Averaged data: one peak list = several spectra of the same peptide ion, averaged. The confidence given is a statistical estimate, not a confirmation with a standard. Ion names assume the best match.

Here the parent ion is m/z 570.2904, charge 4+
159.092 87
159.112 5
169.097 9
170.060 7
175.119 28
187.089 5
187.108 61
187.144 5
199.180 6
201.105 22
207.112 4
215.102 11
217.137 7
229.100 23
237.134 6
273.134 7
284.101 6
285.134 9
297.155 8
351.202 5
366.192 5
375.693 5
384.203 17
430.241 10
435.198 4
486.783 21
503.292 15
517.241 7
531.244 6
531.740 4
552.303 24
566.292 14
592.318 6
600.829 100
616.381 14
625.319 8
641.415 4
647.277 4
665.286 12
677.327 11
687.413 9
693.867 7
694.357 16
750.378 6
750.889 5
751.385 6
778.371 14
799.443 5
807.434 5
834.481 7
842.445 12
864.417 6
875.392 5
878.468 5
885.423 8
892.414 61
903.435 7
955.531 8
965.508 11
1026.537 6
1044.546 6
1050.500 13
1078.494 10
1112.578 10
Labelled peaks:
y10^2: 600.829
immonium W: 159.092
b7: 892.414
y1: 175.119
y9^2: 552.303
int(PM): 229.100
int(PM-CO): 201.105
y8^2: 486.783
b6: 778.371
a8: 1050.500
y7-NH3: 842.445
b5: 665.286
y7^2: 430.241
b8: 1078.494
y8-NH3: 955.531
y11^2: 693.867
y12^2 iso1: 751.385
y10-NH3^2: 592.318
a7: 864.417
a6: 750.378
b7-NH3: 875.392
y13^2: 807.434
y12^2: 750.889
b5-H2O: 647.277
b3: 435.198
ID: YDRETLNWPMIGEQLTRR 99%
Modified residues: none
Chemical formula: C99H156N30O30S
Calculated mass: 2277.1324 Da
Matched intensity: 58%
Source protein: Histidine biosynthesis bifunctional protein HisB (hisB, P06987)
Species: Escherichia coli
Residues whose order the peaks leave open: Y1-R3, E4-T5, G12-R17

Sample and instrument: Taxon: Escherichia coli. Fragmentation by HCD.